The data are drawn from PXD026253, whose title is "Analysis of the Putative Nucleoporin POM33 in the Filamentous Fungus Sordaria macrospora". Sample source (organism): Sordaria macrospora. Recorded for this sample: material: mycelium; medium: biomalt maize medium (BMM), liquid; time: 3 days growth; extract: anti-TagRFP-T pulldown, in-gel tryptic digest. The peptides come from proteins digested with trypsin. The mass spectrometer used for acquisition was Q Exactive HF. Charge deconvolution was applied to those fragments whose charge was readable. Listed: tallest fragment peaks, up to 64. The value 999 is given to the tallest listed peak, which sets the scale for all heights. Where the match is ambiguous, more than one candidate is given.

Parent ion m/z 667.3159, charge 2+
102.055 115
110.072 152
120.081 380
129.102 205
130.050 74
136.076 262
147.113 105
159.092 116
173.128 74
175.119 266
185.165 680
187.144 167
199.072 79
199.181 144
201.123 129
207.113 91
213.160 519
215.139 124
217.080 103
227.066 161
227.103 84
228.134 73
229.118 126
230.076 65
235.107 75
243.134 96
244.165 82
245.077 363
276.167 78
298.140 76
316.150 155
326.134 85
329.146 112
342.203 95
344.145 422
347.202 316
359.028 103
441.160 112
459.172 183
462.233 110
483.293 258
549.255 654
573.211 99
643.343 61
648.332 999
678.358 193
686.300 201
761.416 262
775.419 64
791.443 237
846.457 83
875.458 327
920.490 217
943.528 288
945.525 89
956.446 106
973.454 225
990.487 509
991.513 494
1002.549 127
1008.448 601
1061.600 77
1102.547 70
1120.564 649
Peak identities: 175.119 -> y1, 276.167 -> y2, 347.202 -> y3, 462.233 -> y4, 648.332 -> y6, 761.416 -> y7, 875.458 -> y8, 990.487 -> y9, 245.077 -> b2, 344.145 -> b3, 459.172 -> b4, 573.211 -> b5, 686.300 -> b6, 973.454 -> y9-NH3, 227.066 -> b2-H2O, 326.134 -> b3-H2O, 441.160 -> b4-H2O, 217.080 -> a2, 316.150 -> a3, 185.165 -> internal LV-CO, 201.123 -> internal EV-CO, 213.160 -> internal LV, 228.134 -> internal NL, 229.118 -> internal EV, 230.076 -> internal DN, 329.146 -> internal VDN, 102.055 -> imm. E
Match: [+27.9949]-SEVDNLVSDATR, probability 0.80 or S[+27.9949]EVDNLVSDATR, probability 0.10
These differ only in where the modification sits.
Protein match: t-SNARE coiled-coil homology domain-containing protein (SMACR_07823, A0A8S8ZLB6)
Position in protein: 134-145
Protein's organism: Sordaria macrospora